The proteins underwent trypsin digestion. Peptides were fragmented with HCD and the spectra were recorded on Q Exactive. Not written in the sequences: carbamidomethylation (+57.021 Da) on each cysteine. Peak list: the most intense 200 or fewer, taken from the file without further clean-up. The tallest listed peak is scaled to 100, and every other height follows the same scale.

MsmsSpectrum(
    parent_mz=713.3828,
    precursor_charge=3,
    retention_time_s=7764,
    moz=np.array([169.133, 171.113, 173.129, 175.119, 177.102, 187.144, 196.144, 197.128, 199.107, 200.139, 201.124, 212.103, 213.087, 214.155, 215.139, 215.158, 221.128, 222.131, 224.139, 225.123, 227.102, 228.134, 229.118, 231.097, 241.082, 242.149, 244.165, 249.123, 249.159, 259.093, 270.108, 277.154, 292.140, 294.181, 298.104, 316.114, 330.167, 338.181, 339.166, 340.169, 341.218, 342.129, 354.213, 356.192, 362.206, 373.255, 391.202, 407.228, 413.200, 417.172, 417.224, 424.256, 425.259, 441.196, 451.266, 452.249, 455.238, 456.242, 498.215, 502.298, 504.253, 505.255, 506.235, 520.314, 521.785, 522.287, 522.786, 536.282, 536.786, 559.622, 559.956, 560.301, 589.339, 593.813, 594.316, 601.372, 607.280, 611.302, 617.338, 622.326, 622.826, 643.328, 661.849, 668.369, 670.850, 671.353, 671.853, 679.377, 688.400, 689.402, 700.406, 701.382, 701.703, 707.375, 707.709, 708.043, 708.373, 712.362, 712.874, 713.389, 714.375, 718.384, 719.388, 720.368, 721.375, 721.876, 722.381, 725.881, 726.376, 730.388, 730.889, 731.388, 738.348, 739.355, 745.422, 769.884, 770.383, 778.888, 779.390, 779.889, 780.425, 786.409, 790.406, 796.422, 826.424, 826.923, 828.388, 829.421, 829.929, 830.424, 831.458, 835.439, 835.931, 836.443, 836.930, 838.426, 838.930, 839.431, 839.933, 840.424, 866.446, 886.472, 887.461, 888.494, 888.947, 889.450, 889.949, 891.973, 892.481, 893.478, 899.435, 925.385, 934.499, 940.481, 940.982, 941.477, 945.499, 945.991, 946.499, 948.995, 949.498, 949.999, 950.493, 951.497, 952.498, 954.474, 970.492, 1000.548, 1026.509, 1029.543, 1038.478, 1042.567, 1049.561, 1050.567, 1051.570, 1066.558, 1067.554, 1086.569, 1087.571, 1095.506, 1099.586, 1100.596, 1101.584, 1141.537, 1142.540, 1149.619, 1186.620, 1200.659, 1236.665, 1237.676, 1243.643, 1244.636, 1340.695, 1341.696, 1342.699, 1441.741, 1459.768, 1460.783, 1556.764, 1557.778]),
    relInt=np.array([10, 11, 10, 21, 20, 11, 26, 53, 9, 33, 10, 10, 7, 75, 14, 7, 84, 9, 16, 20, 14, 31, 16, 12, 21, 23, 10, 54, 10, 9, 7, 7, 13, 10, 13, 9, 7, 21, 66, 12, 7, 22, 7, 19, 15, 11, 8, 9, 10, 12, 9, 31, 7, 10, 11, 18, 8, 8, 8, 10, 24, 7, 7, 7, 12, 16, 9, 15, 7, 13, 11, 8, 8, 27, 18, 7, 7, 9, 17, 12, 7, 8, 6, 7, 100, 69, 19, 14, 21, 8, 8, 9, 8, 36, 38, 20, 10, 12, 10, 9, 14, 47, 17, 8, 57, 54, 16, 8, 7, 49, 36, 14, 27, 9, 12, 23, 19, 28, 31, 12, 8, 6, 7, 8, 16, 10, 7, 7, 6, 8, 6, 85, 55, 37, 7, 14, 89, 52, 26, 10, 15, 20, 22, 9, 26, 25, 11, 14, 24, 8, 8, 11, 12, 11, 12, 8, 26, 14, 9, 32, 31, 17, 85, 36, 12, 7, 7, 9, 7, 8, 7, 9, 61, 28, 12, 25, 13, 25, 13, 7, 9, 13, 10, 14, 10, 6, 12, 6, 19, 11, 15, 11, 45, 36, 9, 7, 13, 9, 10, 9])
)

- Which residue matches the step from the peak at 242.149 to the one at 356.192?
  Gap 114.043: asparagine (N), residue mass 114.043.

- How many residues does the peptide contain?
  19 residues.

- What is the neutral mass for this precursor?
  Mass (neutral) 2137.127 Da, computed as (m/z − 1.00728) × 3.

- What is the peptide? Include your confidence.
  - QINIIDTPGHVDFSVEVVR [confident, 99%]

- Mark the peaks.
  y12^2 at 670.850, y8 at 950.493, a2 at 214.155, y12^2+i at 671.353, b3-NH3 at 339.166, y9 at 1049.561, y13^2 at 721.375, y13^2+i at 721.876, y12 at 1340.695, precursor-H2O^3+i at 707.709, y8+i at 951.497, precursor-H2O^3 at 707.375, y12+i at 1341.696, int IN-CO at 200.139, y17^2 at 948.995, y17^2+i at 949.498, int IN at 228.134, y14^2+i at 779.390, y9+i at 1050.567, y14^2 at 778.888, y10^2 at 593.813, y16^2+i at 892.481, b2 at 242.149, y14-H2O^2 at 769.884, y6 at 688.400, b3-H2O at 338.181, y1 at 175.119, b2-NH3 at 225.123, precursor-H2O^3+2i at 708.043, y12^2+2i at 671.853, b3 at 356.192, y14-H2O^2+i at 770.383, y10^2+i at 594.316, b4-NH3 at 452.249, y17^2+2i at 949.999, int ID at 229.118, y15-H2O^2 at 826.424, y13^2+2i at 722.381, b2-H2O at 224.139, y11 at 1243.643, b10-H2O^2 at 536.282, b6-H2O at 679.377, y16^2 at 891.973, int PGH at 292.140, y10 at 1186.620, y9+2i at 1051.570, y17-NH3^2+i at 940.982, y11^2 at 622.326, y14^2+2i at 779.889, y8+2i at 952.498, b3-NH3+i at 340.169, b9-H2O at 934.499, int TP-CO at 171.113, b4-H2O at 451.266, y17-NH3^2 at 940.481, y11+i at 1244.636, y3 at 373.255, y14 at 1556.764, int ID-CO at 201.124, y4 at 502.298, precursor-H2O^3+3i at 708.373, y15-H2O^2+i at 826.923, int TP at 199.107, y14+i at 1557.778, y12+2i at 1342.699, int NIID at 456.242, y17-NH3^2+2i at 941.477, y6+i at 689.402, b7-H2O at 780.425, b12-H2O^2 at 643.328, int PGHVD at 506.235, int INI at 341.218, y13 at 1441.741, y11^2+i at 622.826, b10-H2O^2+i at 536.786, y5 at 601.372, int IDT at 330.167, a2+i at 215.158, y12-H2O^2 at 661.849

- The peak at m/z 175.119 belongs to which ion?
  The signal at m/z 175.119 is annotated y1: the last residue (R), charge 1+.